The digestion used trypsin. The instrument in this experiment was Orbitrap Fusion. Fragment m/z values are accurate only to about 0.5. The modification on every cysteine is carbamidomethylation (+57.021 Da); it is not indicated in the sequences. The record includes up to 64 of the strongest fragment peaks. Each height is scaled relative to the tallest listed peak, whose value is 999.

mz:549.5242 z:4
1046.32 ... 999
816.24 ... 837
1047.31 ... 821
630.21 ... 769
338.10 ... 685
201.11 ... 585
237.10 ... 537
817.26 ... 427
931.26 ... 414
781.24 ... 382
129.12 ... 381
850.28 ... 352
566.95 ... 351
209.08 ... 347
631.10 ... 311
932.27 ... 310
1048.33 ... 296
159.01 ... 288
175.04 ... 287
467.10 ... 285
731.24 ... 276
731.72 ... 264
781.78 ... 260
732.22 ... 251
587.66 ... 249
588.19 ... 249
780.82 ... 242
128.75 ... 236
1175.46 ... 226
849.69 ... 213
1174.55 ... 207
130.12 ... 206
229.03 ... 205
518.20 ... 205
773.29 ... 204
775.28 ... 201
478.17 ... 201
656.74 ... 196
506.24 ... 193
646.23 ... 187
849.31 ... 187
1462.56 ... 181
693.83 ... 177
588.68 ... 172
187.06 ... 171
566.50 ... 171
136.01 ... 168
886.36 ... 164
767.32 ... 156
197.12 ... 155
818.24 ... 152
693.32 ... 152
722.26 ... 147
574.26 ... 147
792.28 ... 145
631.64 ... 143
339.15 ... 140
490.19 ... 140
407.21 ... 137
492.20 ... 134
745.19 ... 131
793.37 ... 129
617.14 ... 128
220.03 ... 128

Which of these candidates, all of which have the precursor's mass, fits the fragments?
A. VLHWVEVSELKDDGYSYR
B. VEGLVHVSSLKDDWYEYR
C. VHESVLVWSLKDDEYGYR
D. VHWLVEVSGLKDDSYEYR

B, that is, VEGLVHVSSLKDDWYEYR. Matched b and y ion counts: 7 for A, 16 for B, 5 for C and 8 for D.

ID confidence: 99%
Interpreted peaks:
imm. Y 136.01
imm. W 159.01
y1 175.04
a2 201.11
b2 229.03
y2 338.10
y3 467.10
b11-H2O++ or y13+++ 566.50
y8++ 587.66
y4 630.21
y4 isotope 631.10
y11-H2O++ 722.26
y11++ 731.24
y12++ 781.24
y5 816.24
y5 isotope 817.26
y13++ 849.69
y6 931.26
y6 isotope 932.27
y7 1046.32
y7 isotope 1047.31
y8 1174.55